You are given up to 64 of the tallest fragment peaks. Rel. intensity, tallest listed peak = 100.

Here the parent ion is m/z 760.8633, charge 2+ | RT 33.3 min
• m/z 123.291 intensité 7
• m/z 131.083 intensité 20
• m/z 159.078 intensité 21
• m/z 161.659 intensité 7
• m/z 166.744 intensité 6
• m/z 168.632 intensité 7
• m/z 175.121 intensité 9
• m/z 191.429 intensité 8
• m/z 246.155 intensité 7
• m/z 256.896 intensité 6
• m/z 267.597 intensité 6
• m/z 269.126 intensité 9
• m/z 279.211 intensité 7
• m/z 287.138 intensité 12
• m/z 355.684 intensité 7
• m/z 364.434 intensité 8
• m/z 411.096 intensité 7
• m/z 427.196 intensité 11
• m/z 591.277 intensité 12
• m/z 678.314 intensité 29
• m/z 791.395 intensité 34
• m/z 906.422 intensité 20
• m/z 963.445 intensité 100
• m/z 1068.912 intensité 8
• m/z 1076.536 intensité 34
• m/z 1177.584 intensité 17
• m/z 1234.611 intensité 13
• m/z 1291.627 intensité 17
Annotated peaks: 175.121 -> y1 +R, 591.277 -> y5, 678.314 -> y6 +S, 791.395 -> y7 +L, 906.422 -> y8 +D, 963.445 -> y9 +G, 1076.536 -> y10 +L, 1177.584 -> y11 +T, 1234.611 -> y12 +G, 1291.627 -> y13 +G, 159.078 -> b2 +SA, 287.138 -> b4 +AG, 269.126 -> b4-H2O, 427.196 -> b6-H2O, 131.083 -> a2
Leading candidate: SAAGGTLGDLSSAEER
Conf.: 99%
Modifications: none
Intensity explained: 79%
Cleavages seen: 11 of 15
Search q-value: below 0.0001
Protein match: Regulatory protein zeste (LOC113498421, A0A7E5W0Y7)
Observed mass: 1519.712 Da

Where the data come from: The sample derives from Trichoplusia ni. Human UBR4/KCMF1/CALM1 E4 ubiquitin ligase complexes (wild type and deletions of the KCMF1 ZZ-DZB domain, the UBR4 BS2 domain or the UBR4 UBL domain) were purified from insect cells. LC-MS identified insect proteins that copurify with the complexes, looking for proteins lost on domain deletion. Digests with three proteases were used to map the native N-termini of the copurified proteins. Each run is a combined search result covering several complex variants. Recorded for this sample: strain: High Five cells; material: purified recombinant human UBR4/KCMF1/CALM1 complex with copurified insect proteins; extract: HisTrap affinity and size-exclusion purification. The proteins were cleaved with trypsin. Note that the data were acquired on Orbitrap Exploris 480 with HCD fragmentation.